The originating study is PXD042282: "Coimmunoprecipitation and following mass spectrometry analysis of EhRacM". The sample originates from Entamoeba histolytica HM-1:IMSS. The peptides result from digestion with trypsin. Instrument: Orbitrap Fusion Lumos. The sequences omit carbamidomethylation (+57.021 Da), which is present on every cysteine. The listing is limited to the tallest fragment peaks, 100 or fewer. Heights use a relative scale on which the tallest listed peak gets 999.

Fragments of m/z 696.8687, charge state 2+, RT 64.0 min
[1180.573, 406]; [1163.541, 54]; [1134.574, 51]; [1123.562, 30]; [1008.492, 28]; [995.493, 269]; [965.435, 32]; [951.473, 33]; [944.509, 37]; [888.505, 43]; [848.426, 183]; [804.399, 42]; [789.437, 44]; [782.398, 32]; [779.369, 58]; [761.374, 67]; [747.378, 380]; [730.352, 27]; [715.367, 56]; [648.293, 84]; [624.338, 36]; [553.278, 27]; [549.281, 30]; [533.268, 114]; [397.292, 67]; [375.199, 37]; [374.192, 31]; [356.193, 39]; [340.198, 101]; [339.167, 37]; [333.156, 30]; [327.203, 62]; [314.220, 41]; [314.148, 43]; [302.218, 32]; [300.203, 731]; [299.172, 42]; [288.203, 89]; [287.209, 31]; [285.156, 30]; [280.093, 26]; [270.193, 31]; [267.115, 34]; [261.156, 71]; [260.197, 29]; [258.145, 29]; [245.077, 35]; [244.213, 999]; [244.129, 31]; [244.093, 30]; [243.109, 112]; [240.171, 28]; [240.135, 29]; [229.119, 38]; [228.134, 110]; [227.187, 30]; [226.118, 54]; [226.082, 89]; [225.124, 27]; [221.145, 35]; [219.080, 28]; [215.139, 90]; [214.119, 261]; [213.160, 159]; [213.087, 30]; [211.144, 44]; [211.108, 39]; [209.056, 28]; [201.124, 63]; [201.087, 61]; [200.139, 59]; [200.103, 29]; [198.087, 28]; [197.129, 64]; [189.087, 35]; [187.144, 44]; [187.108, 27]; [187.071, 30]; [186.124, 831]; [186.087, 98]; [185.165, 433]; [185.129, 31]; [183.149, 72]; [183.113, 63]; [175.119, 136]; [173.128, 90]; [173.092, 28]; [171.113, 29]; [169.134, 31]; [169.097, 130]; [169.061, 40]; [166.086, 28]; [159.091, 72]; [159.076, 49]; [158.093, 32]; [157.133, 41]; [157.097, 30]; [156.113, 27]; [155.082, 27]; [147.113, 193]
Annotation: 158.093 y1-NH3 | 159.091 Imm-W | 175.119 y1 | 185.165 a2 | 213.160 b2 | 299.172 int. IGQ | 333.156 int. GQF | 374.192 y6²⁺ | 549.281 y4 | 553.278 y9-H2O²⁺ | 730.352 y6-NH3 | 747.378 y6 | 848.426 y7 | 995.493 y8 | 1123.562 y9 | 1163.541 y10-NH3 | 1180.573 y10
Plausible peptides:
1. VIGQFTPTSWTR (0.99)
PTMs: none
Formula: C64H97N17O18
Monoisotopic mass: 1391.7197 Da
Matched intensity: 26%
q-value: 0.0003
Measured neutral mass: 1391.723 Da